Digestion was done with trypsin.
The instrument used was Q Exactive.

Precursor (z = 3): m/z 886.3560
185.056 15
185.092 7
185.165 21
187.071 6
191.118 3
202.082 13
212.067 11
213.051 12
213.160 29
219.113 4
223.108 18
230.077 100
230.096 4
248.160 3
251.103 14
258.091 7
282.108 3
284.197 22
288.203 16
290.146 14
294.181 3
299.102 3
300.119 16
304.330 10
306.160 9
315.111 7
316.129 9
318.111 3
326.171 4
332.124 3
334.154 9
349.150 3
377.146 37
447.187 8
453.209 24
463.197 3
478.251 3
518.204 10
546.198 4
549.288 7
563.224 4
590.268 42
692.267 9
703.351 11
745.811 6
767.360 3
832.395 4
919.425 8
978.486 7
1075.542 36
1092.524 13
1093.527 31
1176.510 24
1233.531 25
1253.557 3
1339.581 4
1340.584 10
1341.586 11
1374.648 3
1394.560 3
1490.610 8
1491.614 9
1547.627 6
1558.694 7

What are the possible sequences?
DNFWEMGETGPC[Carbamidomethyl]GPC[Carbamidomethyl]SEIHYDR (confident)

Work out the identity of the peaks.
290.15 y2 | 453.21 y3 | 590.27 y4 | 703.35 y5 | 832.40 y6 | 919.43 y7 | 1176.51 y9 | 1233.53 y10 | 1490.61 y12 | 745.81 y12^2+ | 1547.63 y13 | 230.08 b2 | 377.15 b3 | 563.22 b4 | 692.27 b5 | 212.07 b2-H2O | 213.05 b2-NH3 | 546.20 b4-NH3 | 202.08 a2 | 349.15 a3 | 187.07 int(GE) | 230.10 int(PC[Carbamidomethyl]-CO) | 258.09 int(PC[Carbamidomethyl]) | 306.16 int(FW-CO) | 315.11 int(GPC[Carbamidomethyl]) | 316.13 int(WE) | 318.11 int(EMG) | 334.15 int(FW) | 463.20 int(FWE) | 1491.61 y12 isotope

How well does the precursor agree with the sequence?
Calculation gives m/z 886.3545, hence an error of +1.7 ppm.

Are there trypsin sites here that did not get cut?
Count: 0.

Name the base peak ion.
The m/z 230.077 peak is b2, meaning the first 2 residues (DN), charge 1+.

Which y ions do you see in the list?
y2, y3, y4, y5, y6, y7, y9, y10, y12 and y13.